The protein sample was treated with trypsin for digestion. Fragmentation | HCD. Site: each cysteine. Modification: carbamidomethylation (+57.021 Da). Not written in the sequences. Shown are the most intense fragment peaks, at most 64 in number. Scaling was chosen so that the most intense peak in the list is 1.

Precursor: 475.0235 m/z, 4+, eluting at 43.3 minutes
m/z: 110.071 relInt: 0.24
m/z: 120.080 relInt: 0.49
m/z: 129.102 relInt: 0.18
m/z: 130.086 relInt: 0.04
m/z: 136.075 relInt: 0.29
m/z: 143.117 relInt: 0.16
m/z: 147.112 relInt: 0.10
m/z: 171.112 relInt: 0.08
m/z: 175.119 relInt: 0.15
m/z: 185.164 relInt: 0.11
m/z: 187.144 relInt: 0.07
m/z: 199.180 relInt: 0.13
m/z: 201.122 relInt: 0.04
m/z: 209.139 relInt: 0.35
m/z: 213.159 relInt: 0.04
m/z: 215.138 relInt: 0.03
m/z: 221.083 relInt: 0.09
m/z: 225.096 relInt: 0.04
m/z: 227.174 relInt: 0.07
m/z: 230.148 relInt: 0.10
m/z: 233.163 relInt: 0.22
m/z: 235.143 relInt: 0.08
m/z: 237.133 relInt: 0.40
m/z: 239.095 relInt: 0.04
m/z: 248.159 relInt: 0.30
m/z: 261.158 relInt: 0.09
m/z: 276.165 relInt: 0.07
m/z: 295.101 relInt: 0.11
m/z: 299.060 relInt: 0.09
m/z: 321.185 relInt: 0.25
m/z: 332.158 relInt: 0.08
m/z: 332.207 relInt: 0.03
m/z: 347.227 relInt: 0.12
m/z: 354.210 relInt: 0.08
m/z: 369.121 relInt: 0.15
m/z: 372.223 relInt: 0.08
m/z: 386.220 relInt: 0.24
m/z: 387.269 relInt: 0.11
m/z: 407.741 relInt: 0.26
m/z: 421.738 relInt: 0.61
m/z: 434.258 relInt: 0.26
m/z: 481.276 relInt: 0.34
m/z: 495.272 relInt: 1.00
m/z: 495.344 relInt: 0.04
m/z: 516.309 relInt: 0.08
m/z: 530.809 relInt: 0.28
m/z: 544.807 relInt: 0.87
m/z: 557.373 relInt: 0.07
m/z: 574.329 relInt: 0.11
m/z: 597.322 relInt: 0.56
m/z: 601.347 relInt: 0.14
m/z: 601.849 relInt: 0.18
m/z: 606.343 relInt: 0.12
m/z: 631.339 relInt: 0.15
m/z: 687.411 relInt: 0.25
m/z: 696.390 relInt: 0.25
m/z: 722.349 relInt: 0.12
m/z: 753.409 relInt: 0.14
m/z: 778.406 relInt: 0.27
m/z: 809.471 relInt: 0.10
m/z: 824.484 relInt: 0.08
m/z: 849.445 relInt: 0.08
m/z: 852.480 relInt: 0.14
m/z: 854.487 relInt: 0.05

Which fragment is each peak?
147.112 (y1 +K); 248.159 (y2 +T); 347.227 (y3 +V); 434.258 (y4 +S); 597.322 (y5 +Y); 696.390 (y6 +V); 809.471 (y7 +L); 237.133 (b2 +HV); 386.220 (b7++); 421.738 (b8++ +A); 495.272 (b9++ +F); 544.807 (b10++ +V); 601.347 (b11++ +L); 129.102 (y1-H2O); 130.086 (y1-NH3); 230.148 (y2-H2O); 332.207 (b3-H2O); 209.139 (a2); 185.164 (internal VI-CO); 201.122 (internal VT); 213.159 (internal VI); 110.071 (imm H); 120.080 (imm F); 136.075 (imm Y); 601.849 (b11++ isotope)

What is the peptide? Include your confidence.
- HVIARGHAFVLVYSVTK, 0.99

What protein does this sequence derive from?
GTP-binding protein Di-Ras3 (DIRAS3, O95661), residues 104 to 120.

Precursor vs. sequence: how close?
The calculated m/z comes out at 475.0256, for an error of -4.5 ppm.

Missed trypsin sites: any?
1, located after R5.